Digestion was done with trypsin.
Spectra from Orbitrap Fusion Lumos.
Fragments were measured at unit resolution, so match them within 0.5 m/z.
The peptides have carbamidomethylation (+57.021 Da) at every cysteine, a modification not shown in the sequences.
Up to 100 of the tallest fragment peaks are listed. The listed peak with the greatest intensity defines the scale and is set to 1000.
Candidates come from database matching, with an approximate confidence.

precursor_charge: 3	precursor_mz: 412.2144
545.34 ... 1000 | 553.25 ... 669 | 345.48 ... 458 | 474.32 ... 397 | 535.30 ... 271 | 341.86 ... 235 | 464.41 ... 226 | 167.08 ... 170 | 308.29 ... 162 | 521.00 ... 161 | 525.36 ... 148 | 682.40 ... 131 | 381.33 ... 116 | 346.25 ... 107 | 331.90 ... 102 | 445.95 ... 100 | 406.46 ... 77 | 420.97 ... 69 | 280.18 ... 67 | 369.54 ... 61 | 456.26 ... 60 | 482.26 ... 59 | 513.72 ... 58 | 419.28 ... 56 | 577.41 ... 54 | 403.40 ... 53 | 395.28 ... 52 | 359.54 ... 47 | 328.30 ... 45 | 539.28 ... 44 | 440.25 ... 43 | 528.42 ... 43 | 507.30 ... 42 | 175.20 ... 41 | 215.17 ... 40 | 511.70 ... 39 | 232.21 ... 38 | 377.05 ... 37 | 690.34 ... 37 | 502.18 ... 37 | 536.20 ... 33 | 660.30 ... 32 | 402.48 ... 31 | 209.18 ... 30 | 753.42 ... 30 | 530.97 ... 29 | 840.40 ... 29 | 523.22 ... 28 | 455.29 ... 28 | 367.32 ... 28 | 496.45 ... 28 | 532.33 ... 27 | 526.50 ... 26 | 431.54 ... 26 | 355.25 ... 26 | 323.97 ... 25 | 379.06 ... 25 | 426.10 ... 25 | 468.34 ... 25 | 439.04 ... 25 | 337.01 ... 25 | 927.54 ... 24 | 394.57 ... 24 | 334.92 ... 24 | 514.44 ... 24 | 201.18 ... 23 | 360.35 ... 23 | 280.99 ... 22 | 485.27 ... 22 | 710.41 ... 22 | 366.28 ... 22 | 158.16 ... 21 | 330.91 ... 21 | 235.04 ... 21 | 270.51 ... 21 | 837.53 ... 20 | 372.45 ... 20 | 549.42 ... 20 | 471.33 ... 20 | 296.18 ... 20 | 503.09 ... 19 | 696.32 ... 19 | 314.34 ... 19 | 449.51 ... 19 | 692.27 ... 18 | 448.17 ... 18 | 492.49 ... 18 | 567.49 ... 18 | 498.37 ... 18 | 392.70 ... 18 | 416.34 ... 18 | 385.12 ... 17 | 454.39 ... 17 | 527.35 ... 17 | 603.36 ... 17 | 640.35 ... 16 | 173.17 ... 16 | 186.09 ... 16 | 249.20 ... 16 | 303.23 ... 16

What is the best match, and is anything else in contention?
1. HASEKHAAAAGGK	near certain

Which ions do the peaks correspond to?
- y4²⁺, 167.08
- y6, 474.32
- y7, 545.34
- y8, 682.40
- y8²⁺, 341.86
- b2, 209.18
- b5, 553.25
- b6, 690.34
- b6²⁺, 345.48
- b7²⁺, 381.33
- b5-H2O, 535.30
- a5, 525.36
- b5-H2O+i, 536.20

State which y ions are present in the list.
y4, y6, y7 and y8.

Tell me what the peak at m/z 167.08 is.
Ion y4²⁺ is the peak at m/z 167.08: the last 4 residues (AGGK), charge 2+.